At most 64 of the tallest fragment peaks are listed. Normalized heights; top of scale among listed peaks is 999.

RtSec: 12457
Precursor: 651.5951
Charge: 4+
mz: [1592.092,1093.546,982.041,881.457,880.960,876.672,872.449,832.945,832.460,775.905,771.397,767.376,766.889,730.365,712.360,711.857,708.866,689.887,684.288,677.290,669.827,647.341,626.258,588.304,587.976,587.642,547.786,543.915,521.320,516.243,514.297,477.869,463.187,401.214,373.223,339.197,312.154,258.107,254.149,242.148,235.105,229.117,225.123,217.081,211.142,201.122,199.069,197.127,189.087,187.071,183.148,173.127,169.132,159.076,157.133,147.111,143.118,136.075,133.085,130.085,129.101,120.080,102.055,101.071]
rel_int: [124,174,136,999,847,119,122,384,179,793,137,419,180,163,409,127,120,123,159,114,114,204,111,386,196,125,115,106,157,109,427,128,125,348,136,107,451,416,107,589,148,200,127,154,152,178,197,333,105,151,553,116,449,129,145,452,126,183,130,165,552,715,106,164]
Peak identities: y15²⁺ isotope 881.457 | y15²⁺ 880.960 | y13²⁺ 775.905 | imm F 120.080 | y1-H2O 129.101 | y1 147.111 | b3-H2O 312.154 | int(PVGFI) 514.297 | y13-NH3²⁺ 767.376 | b7-H2O 712.360 | y10-NH3²⁺ 588.304 | int(PVGF) 401.214 | y11²⁺ 647.341 | b2-H2O 199.069 | y15³⁺ isotope 587.976 | y13-H2O²⁺ 766.889 | y9 1093.546 | y1-NH3 130.085 | imm Q 101.071 | b7 730.365 | y4 521.320 | b2 217.081 | y12²⁺ 711.857 | y15³⁺ 587.642 | y15-NH3²⁺ 872.449 | int(PVG) 254.149 | imm E 102.055 | a2 189.087
ID: DTLPVGFIPIQETVDTQEVAFRK
Confidence: 90%
PTMs: none
Elemental formula: C118H187N29O37
Share of listed intensity explained: 58%
Bond coverage: 9 of 22
Species: Homo sapiens
Observed mass: 2602.351 Da
Residues whose order the peaks leave open: D1-T2, L3-F7, P9-I10, T13-V14, D15-V19, A20-R22

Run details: Biological source: Homo sapiens. Conditions of this sample: material: colorectal tissue, microdissected cells (FFPE); clinical group: adenoma. Protease for the digest: trypsin. Fragmentation method: HCD.